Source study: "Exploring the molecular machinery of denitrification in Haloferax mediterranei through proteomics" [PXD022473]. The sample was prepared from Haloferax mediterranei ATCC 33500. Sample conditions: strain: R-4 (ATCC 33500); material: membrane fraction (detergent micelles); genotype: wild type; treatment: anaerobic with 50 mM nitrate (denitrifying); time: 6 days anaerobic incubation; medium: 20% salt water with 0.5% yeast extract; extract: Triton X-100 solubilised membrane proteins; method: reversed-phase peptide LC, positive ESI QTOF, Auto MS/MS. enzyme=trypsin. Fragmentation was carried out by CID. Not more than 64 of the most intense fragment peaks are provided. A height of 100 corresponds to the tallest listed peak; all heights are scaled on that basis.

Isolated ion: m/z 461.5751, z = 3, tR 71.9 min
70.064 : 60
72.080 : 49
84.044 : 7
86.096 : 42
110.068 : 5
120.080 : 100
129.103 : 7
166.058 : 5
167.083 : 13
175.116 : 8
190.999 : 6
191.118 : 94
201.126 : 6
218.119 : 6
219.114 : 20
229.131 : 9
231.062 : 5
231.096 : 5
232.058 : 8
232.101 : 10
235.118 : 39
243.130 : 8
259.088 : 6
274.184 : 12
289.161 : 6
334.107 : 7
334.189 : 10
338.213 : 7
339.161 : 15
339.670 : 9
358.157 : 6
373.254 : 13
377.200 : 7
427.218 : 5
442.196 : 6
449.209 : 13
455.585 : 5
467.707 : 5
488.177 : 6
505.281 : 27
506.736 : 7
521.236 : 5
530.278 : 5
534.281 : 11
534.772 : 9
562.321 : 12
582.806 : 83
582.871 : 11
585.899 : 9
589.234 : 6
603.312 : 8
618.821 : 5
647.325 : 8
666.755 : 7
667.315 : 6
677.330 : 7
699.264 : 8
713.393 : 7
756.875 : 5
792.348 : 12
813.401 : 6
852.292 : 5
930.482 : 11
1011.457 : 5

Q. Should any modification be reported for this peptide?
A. Negative.

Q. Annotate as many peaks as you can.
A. imm(F) (120.080); a2 (191.118); y10²⁺ (582.806); imm(P) (70.064); imm(V) (72.080); imm(L/I) (86.096); int. PH (235.118); b2 (219.114); y3 (373.254); int. PHVD (449.209); y2 (274.184); y9²⁺ (534.281); y8 (930.482); int. PHV (334.189); y5 (603.312); y1 (175.116); y11-H2O²⁺ (647.325); b6 (667.315); y7-H2O (813.401); imm(H) (110.068); int. DD (231.062)

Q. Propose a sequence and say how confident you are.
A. {"AFPHVDLDDVVR": 0.99}

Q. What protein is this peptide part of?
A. RecJ like exonuclease (HFX_1016, I3R3C4), residues 165 to 176.